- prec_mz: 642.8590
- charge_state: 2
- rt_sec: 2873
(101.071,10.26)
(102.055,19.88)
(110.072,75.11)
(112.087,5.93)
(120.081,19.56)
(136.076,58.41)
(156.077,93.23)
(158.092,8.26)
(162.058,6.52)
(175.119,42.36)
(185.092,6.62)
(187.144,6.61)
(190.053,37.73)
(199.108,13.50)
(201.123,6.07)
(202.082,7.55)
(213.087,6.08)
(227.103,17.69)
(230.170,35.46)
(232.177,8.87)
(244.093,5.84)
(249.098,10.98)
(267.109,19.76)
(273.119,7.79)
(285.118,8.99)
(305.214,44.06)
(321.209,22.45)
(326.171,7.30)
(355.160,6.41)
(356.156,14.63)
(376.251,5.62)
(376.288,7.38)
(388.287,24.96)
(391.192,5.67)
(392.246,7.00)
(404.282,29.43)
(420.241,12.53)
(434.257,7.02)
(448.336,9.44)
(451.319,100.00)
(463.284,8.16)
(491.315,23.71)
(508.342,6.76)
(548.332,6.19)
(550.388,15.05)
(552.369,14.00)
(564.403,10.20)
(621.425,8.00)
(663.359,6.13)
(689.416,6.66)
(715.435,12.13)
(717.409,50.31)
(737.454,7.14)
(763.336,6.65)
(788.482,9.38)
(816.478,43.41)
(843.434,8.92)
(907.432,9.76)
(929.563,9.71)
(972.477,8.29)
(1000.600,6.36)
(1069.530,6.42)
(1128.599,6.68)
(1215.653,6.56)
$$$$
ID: [TMTpro]-VSPEVIAEH - very high
Modifications: a TMTpro tag on the N-terminus
Monoisotopic mass: 1283.7046 Da
Bond coverage: 7 of 8
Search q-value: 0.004
Termini: one end was not made by the enzyme
Residues the ladder does not order: P3-E4
Assignments:
102.055,immonium E
110.072,immonium H
156.077,y1
267.109,y2-H2O
285.118,y2
305.214,intact tag
326.171,internal-PEV
356.156,y3
376.288,a1
404.282,b1
491.315,b2
689.416,a4
717.409,b4
788.482,a5
816.478,b5
929.563,b6
1000.600,b7

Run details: Organism of origin: Arabidopsis thaliana. Experimental condition: material: seedlings; medium: MS solid medium. Proteins were subjected to digestion with trypsin. Fragmentation: HCD; instrument: Q Exactive HF.